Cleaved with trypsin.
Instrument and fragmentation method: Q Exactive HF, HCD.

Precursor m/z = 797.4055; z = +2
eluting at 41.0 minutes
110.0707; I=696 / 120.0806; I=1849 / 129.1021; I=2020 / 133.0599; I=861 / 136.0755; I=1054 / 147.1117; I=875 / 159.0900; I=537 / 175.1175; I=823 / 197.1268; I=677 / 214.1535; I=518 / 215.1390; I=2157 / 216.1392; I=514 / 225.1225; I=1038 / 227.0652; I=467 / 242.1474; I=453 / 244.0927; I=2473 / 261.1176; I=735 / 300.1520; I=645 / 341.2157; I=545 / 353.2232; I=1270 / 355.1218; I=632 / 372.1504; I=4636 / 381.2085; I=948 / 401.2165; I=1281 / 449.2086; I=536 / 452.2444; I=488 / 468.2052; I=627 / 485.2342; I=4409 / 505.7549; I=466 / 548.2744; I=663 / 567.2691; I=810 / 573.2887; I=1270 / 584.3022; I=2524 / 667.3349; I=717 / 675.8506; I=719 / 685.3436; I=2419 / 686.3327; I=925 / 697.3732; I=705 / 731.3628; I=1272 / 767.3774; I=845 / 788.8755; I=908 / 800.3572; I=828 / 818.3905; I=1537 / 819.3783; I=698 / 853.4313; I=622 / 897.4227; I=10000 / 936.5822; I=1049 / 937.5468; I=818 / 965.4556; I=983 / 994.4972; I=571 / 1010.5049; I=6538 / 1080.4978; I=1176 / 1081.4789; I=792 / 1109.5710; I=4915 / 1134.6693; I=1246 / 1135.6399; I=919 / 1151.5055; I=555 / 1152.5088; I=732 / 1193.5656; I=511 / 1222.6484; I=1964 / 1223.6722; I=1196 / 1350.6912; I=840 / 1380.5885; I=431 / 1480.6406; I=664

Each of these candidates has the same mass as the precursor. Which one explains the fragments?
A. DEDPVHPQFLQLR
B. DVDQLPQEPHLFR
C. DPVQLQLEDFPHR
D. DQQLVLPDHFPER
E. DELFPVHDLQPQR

DQQLVLPDHFPER, choice D. b and y ions that find a matching peak: 1 for A, 1 for B, 2 for C, 17 for D and 1 for E.

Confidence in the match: very strong
Labelled peaks: 110.0707 immonium H | 120.0806 immonium F | 175.1175 y1 | 214.1535 int(QL-CO) | 227.0652 b2-NH3 | 242.1474 int(QL) | 244.0927 b2 | 341.2157 int(QLV) | 355.1218 b3-NH3 | 372.1504 b3 | 401.2165 y3 | 449.2086 y7²⁺ | 468.2052 b4-NH3 | 485.2342 b4 | 505.7549 y8²⁺ | 548.2744 y4 | 567.2691 b5-NH3 | 584.3022 b5 | 667.3349 y5-H2O | 675.8506 y11²⁺ | 685.3436 y5 | 800.3572 y6 | 897.4227 y7 | 1010.5049 y8 | 1109.5710 y9 | 1222.6484 y10 | 1350.6912 y11